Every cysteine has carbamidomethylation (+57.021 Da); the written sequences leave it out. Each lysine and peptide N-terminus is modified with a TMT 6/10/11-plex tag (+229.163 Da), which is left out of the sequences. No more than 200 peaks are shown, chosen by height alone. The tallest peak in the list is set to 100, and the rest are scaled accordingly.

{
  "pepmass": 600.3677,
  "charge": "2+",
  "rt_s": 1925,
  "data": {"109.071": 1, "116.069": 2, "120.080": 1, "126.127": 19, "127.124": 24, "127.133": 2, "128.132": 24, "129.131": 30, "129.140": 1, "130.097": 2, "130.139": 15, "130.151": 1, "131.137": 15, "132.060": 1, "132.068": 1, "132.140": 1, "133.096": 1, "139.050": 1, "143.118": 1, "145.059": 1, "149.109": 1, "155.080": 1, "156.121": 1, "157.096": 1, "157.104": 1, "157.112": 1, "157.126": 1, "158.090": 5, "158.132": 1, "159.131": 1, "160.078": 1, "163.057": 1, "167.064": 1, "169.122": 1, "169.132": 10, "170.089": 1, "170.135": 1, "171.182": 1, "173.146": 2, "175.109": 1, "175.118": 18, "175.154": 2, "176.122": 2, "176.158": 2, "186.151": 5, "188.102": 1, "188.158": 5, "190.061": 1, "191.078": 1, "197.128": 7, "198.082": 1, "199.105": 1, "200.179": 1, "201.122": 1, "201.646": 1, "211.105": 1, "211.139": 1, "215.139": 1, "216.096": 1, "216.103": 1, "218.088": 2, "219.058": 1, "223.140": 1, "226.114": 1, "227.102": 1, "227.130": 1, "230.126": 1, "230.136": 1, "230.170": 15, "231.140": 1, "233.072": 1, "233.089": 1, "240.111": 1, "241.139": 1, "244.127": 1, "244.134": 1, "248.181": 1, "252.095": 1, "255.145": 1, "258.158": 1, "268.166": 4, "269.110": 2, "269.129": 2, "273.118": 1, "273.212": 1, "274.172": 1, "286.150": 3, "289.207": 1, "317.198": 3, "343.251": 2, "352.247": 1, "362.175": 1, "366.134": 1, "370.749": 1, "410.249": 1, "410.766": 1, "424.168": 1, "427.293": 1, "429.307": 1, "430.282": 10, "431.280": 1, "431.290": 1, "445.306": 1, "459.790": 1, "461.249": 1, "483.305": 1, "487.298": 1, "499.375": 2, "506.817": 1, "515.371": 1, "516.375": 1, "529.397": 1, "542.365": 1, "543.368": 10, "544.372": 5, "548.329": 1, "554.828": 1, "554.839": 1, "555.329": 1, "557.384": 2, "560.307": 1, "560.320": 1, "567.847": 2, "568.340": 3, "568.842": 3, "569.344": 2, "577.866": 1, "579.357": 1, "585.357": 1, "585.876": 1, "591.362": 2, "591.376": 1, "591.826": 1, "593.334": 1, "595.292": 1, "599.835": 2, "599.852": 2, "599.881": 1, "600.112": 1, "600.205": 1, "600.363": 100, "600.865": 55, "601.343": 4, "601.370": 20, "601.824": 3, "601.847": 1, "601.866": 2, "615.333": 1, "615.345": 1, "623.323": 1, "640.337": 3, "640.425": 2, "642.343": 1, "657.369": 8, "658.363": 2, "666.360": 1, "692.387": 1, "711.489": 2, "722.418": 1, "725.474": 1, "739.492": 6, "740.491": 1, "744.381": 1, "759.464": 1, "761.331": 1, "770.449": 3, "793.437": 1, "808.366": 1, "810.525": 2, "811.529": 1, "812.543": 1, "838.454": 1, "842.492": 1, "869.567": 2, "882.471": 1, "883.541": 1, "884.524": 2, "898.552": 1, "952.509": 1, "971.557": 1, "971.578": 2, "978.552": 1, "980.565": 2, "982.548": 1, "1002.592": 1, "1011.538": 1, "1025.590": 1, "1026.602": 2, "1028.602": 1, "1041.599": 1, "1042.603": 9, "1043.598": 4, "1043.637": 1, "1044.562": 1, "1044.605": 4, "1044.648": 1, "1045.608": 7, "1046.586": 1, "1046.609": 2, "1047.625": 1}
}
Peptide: SLLPVASQR [0.99]
Theoretical neutral mass: 1198.7237 Da
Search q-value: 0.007
Stretches of unproven order: S7-Q8
Peak identities: reporter (126.127), reporter (127.124), reporter (127.133), reporter (128.132), reporter (129.131), reporter (129.140), reporter (130.139), reporter (131.137), reporter isotope (132.140), y1-NH3 (158.090), y1 (175.118), y1 isotope (176.122), cleaved tag (230.170), internal-PVA (268.166), y2-NH3 (286.150), a1 (289.207), b1 (317.198), b2 (430.282), y4 (461.249), a3 (515.371), b3 (543.368), b3 isotope (544.372), y5 (560.320), precursor-H2O++ (591.362), precursor++ (600.363), precursor++ isotope (600.865), precursor++ 2nd isotope (601.370), precursor++ 3rd isotope (601.866), y6-NH3 (640.337), b4 (640.425), y6 (657.369), a5 (711.489), b5 (739.492), b5 isotope (740.491), y7 (770.449), b6 (810.525), b6 isotope (811.529), y8 (883.541)

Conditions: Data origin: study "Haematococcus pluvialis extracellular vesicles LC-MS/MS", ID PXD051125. Experimental condition: organism: Haematococcus pluvialis; material: extracellular vesicles from culture medium; treatment: high light (350 µmol/m2/s) and sodium acetate (45 mM) stress; extract: exosome protein extraction kit, tryptic peptides; method: TMT labelling, HPLC fractionation, LC-MS/MS. Enzymatic digestion was performed using trypsin.